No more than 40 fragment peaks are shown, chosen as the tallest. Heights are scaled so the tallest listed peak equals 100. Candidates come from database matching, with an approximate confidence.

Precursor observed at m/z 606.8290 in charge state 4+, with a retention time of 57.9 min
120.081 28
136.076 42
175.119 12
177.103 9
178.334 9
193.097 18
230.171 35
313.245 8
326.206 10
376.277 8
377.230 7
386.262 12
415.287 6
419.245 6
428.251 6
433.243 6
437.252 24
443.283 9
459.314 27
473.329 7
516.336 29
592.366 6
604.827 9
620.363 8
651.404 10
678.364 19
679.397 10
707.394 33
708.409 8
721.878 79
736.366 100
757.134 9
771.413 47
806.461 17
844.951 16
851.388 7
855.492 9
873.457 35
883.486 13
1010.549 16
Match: TK(+229.16)GYGFVSFK(+229.16)DPSDYVR, probability 0.99
Formula: C107[13C]8H172N24[15N]2O31; Calculated mass: 2423.2891 Da; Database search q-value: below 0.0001; Protein: RNA-binding protein 42 (RBM42, Q9BTD8); Species: Homo sapiens; Neutral mass: 2423.287 Da; Residues whose order the peaks leave open: T1-K2, P12-D14, Y15-V16
Peaks accounted for:
120.081 28 F immonium
136.076 42 Y immonium
175.119 12 y1+
177.103 9 n/a
178.334 9 n/a
193.097 18 n/a
230.171 35 whole tag
313.245 8 n/a
326.206 10 n/a
376.277 8 n/a
377.230 7 n/a
386.262 12 n/a
415.287 6 int. K(+229.16)G
419.245 6 n/a
428.251 6 n/a
433.243 6 b6-H2O++
437.252 24 y3+
443.283 9 n/a
459.314 27 b2+
473.329 7 n/a
516.336 29 b3+
592.366 6 int. SFK(+229.16)
604.827 9 y8++
620.363 8 int. FK(+229.16)D
651.404 10 a4+
678.364 19 y9++
679.397 10 b4+
707.394 33 int. SFK(+229.16)D
708.409 8 n/a
721.878 79 y10++
736.366 100 y6+
757.134 9 n/a
771.413 47 y11++
806.461 17 n/a
844.951 16 y12++
851.388 7 y7+
855.492 9 a6+
873.457 35 y13++
883.486 13 b6+
1010.549 16 n/a

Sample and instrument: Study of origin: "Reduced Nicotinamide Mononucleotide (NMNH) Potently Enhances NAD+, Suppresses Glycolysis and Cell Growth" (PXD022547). The sample was prepared from Homo sapiens. Conditions of this sample: material: cultured cells. Proteins were proteolysed with trypsin. Instrument: Orbitrap Fusion Lumos; fragmentation: HCD.